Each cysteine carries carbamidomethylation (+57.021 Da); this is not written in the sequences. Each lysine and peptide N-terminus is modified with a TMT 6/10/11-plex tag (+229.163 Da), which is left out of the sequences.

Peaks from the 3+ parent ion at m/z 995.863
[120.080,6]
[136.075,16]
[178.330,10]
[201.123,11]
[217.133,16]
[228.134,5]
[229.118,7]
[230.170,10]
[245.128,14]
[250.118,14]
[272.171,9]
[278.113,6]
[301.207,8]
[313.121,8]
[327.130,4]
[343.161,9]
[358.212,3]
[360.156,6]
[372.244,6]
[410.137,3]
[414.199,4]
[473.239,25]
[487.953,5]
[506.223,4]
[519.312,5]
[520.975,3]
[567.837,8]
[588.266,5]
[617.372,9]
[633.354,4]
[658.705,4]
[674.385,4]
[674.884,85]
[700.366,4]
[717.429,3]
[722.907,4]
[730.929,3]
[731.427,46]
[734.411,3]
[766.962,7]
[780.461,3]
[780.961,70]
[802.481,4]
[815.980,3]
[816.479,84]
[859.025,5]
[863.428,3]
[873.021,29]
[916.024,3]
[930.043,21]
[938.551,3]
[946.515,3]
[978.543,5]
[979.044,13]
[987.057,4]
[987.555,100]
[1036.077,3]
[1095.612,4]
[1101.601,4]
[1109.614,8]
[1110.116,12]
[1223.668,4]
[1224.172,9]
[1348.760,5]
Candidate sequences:
1. AAFNSGKVDIVAINDPFIDLNYM - 99%
Theoretical neutral mass: 2984.5723 Da
Matched intensity: 88%
Bonds covered: 17 of 22
Precursor neutral mass: 2984.567 Da
Residues whose order the peaks leave open: S5-K7, I18-D19, L20-N21, Y22-M23
Annotated peaks: 987.555 -> b15++; 674.884 -> b9++; 816.479 -> b12++; 780.961 -> b11++; 731.427 -> b10++; 873.021 -> b13++; 473.239 -> internal DPFI; 930.043 -> b14++; 217.133 -> internal PF-CO; 136.075 -> imm. Y; 250.118 -> internal NY-CO; 245.128 -> internal PF; 979.044 -> b15-NH3++; 1110.116 -> b17++ iso1; 201.123 -> internal DI-CO; 230.170 -> intact tag; 617.372 -> b8++; 343.161 -> internal IND; 1224.172 -> b19++ iso1; 567.837 -> b7++; 313.121 -> y2; 1109.614 -> b17++; 301.207 -> b1; 229.118 -> internal DI; 360.156 -> internal DPF; 120.080 -> imm. F; 372.244 -> b2; 278.113 -> internal NY; 978.543 -> b15-H2O++; 519.312 -> b3; 228.134 -> internal IN; 1348.760 -> b9; 633.354 -> b4; 1223.668 -> b19++; 414.199 -> internal AIND; 327.130 -> internal NDP; 722.907 -> b10-NH3++; 700.366 -> internal PFIDLN; 506.223 -> internal DLNY; 358.212 -> internal PFI; 1036.077 -> b16++; 410.137 -> y3-NH3

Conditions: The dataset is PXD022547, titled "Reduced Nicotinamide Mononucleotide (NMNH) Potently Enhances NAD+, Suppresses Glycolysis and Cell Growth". Species: Homo sapiens. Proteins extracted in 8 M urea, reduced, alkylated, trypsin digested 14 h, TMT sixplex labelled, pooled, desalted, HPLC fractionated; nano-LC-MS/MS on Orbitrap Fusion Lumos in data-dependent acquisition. The sample: material: cultured cells. Proteins were cut into peptides with trypsin. Recorded with HCD fragmentation (instrument: Orbitrap Fusion Lumos).